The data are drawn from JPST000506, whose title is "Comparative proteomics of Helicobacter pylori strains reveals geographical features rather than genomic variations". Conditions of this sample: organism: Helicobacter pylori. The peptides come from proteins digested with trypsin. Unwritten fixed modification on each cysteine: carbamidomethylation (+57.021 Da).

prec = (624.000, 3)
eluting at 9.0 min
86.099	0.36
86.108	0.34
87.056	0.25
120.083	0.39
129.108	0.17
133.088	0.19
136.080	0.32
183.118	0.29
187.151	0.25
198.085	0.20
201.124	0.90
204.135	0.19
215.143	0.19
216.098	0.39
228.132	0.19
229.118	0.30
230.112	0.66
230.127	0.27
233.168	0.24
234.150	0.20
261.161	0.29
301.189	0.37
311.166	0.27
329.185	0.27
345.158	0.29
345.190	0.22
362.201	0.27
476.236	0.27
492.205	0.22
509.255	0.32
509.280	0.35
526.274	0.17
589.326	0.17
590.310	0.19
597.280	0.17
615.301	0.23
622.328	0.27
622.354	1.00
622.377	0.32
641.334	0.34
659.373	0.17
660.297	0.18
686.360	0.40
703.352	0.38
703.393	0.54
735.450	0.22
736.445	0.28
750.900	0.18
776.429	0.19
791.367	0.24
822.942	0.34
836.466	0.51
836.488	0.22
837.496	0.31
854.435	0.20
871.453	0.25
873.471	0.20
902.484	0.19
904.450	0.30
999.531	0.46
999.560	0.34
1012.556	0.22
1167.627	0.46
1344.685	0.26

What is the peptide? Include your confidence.
NTIFLNPAYTILFQSK, 99%

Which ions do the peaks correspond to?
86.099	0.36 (immonium L/I)
86.108	0.34 (?)
87.056	0.25 (a1)
120.083	0.39 (immonium F)
129.108	0.17 (?)
133.088	0.19 (?)
136.080	0.32 (?)
183.118	0.29 (?)
187.151	0.25 (?)
198.085	0.20 (b2-H2O)
201.124	0.90 (?)
204.135	0.19 (?)
215.143	0.19 (?)
216.098	0.39 (b2)
228.132	0.19 (?)
229.118	0.30 (?)
230.112	0.66 (?)
230.127	0.27 (?)
233.168	0.24 (?)
234.150	0.20 (?)
261.161	0.29 (?)
301.189	0.37 (a3)
311.166	0.27 (b3-H2O)
329.185	0.27 (b3)
345.158	0.29 (?)
345.190	0.22 (?)
362.201	0.27 (y3)
476.236	0.27 (?)
492.205	0.22 (?)
509.255	0.32 (?)
509.280	0.35 (y4)
526.274	0.17 (?)
589.326	0.17 (b5)
590.310	0.19 (?)
597.280	0.17 (?)
615.301	0.23 (?)
622.328	0.27 (?)
622.354	1.00 (y5)
622.377	0.32 (?)
641.334	0.34 (y11²⁺)
659.373	0.17 (int(PAYTIL))
660.297	0.18 (?)
686.360	0.40 (b6-NH3)
703.352	0.38 (?)
703.393	0.54 (?)
735.450	0.22 (y6)
736.445	0.28 (?)
750.900	0.18 (?)
776.429	0.19 (?)
791.367	0.24 (?)
822.942	0.34 (?)
836.466	0.51 (?)
836.488	0.22 (y7)
837.496	0.31 (?)
854.435	0.20 (b8-NH3)
871.453	0.25 (b8)
873.471	0.20 (?)
902.484	0.19 (?)
904.450	0.30 (?)
999.531	0.46 (?)
999.560	0.34 (y8)
1012.556	0.22 (?)
1167.627	0.46 (y10)
1344.685	0.26 (?)

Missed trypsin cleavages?
Missed sites: 0.

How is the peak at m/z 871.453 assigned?
The annotation at m/z 871.453 is b8, which stands for the first 8 residues (NTIFLNPA), charge 1+.

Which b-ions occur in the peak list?
b2, b3, b5 and b8.